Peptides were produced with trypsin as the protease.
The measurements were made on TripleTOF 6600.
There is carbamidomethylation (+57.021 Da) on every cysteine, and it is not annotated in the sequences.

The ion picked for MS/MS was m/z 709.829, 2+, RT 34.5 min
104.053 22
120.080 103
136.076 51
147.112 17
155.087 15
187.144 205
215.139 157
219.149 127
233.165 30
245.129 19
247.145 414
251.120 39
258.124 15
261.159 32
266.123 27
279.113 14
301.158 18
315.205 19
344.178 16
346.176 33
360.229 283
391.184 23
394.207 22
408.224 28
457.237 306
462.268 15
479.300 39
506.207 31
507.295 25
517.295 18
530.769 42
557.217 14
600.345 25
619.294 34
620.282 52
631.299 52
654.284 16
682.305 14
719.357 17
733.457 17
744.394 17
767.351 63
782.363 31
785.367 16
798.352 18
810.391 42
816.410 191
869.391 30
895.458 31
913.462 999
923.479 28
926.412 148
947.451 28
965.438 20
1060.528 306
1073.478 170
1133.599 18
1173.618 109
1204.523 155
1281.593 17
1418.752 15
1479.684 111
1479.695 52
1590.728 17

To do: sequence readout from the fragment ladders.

The precursor m/z of 709.829 at charge 2+ translates to a neutral mass of 1417.643 Da.

Take water plus a proton (19.018) as the start and read the y series from the C-terminus:
y1 147.112: +128.094 = K
y3 391.184: +244.072 = a gap that fits D + E, or M(+15.99) + P (order open)
y4 506.207: +115.023 = D
y5 619.294: +113.087 = L/I
y6 782.363: +163.069 = Y
y7 869.391: +87.028 = S
y8 926.412: +57.021 = G
y9 1073.478: +147.066 = F
y10 1204.523: +131.045 = M
From the last y ion to the intact peptide (MH+): 214.13 = a gap that fits L/I + T (order open)

Here is the b series, read from the N-terminus and starting from a proton (1.007):
b2 215.139: +214.132 = a gap that fits L/I + T (order open)
b3 346.176: +131.037 = M
b(n) 913.462: +567.286 = an unread stretch

Sequence with mass gaps: [gap 214.132]MFGSYLD[gap 244.072]K. Mass does not tell L from I, so L stands for either.

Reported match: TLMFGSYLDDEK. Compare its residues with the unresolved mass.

Gap 214.132 -> TL (214.132)
Gap 244.072 -> DE (244.070)
Peptide mass: 1417.644 Da (calculated).

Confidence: secure, 99%
Labelled peaks: 104.053: immonium M; 120.080: immonium F; 136.076: immonium Y; 147.112: y1; 187.144: a2; 215.139: b2; 346.176: b3; 391.184: y3; 506.207: y4; 619.294: y5; 782.363: y6; 869.391: y7; 913.462: b8; 926.412: y8; 1073.478: y9; 1204.523: y10